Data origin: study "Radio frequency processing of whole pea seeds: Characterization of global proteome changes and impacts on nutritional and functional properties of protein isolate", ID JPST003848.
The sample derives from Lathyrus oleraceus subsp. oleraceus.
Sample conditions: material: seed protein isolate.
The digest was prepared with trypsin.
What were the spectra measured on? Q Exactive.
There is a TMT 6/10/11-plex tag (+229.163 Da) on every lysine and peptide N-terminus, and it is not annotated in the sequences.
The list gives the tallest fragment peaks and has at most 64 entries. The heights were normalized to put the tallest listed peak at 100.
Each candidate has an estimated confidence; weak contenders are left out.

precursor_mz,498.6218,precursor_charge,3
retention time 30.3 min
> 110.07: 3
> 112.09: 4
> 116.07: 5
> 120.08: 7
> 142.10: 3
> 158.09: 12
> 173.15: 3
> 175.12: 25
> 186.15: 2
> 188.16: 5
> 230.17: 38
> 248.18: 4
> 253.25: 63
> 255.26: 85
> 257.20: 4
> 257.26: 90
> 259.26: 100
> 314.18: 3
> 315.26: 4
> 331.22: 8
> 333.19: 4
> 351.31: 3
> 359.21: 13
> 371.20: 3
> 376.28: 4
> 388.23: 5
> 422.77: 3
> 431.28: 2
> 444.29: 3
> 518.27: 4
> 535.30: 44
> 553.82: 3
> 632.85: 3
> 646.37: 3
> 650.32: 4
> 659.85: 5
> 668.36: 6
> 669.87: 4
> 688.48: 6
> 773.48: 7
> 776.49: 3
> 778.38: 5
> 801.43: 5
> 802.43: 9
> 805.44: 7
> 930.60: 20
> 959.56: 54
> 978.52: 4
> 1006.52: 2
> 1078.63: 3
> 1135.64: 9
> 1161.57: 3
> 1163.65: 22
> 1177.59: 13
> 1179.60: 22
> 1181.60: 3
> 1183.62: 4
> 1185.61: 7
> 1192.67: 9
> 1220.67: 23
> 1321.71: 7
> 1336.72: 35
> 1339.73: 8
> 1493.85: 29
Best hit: EKQDFGGVR (99%)
Mods: only the fixed ones | Calculated monoisotopic mass: 1492.8404 Da | Error: +2.1 ppm | Bond coverage: 8 of 8 | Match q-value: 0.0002 | Protein match: Seed biotin-containing protein sbp65 (KIW84_057597, A0A9D4X2N1) | Observed mass: 1492.844 Da
Assignments: R-NH3 immonium 112.09, F immonium 120.08, y1-NH3 158.09, y1 175.12, whole tag 230.17, y3-NH3 314.18, a1 331.22, b1 359.21, y4-NH3 371.20, y4 388.23, b3++ 422.77, y5-NH3 518.27, y5 535.30, b5++ 553.82, y6 650.32, a2 688.48, y7 778.38, b4 959.56, y8 1135.64, b6 1163.65, a7 1192.67, b7 1220.67, p 1493.85